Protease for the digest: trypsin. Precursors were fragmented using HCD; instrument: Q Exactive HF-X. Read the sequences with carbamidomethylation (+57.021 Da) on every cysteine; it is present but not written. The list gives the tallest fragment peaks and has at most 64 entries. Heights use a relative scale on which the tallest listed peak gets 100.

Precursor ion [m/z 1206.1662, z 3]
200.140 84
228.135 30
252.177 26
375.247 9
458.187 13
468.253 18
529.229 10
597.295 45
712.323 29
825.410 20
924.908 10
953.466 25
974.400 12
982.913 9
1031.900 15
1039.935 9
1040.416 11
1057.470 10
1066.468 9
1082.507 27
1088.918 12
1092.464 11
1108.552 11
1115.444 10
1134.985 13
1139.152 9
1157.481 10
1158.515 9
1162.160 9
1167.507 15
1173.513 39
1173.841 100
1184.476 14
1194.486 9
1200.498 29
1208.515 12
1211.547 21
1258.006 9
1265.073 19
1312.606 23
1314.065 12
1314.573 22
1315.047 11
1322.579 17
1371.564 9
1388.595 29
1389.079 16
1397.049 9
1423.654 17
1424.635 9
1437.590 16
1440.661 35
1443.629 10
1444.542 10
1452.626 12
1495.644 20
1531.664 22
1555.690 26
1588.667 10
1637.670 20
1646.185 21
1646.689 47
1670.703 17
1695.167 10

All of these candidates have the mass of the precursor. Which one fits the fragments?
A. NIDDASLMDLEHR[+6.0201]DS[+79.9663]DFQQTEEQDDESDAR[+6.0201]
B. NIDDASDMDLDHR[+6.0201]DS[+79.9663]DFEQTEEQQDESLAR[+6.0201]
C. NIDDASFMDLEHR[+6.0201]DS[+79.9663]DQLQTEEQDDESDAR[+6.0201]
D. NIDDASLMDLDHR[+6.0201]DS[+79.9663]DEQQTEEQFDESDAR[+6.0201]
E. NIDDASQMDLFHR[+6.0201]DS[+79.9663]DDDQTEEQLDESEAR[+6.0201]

It's E: NIDDASQMDLFHR[+6.0201]DS[+79.9663]DDDQTEEQLDESEAR[+6.0201].

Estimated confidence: confident, 99%
Peak labels: a2 at 200.140; b2 at 228.135; y2 at 252.177; b4 at 458.187; y4 at 468.253; b5 at 529.229; y5 at 597.295; y6 at 712.323; y7 at 825.410; b16-98(2+) at 924.908; y8 at 953.466; b18-98(2+) at 1039.935; y18-98(2+) at 1066.468; y9 at 1082.507; b18(2+) at 1088.918; y18(2+) at 1115.444; y19-98(2+) at 1134.985; parent-98(3+) at 1173.513; parent-98(3+) iso1 at 1173.841; parent-17(3+) at 1200.498; y20-98(2+) at 1208.515; y10 at 1211.547; y21-98(2+) at 1265.073; y11 at 1312.606; y21(2+) at 1314.065; y21(2+) iso1 at 1314.573; y22-98(2+) at 1322.579; y22(2+) at 1371.564; y12-17 at 1423.654; y12 at 1440.661; y25-98(2+) at 1495.644; y13 at 1555.690; y27-98(2+) at 1588.667; y27(2+) at 1637.670; y28-98(2+) at 1646.185; y28-98(2+) iso1 at 1646.689; y14 at 1670.703; y28(2+) at 1695.167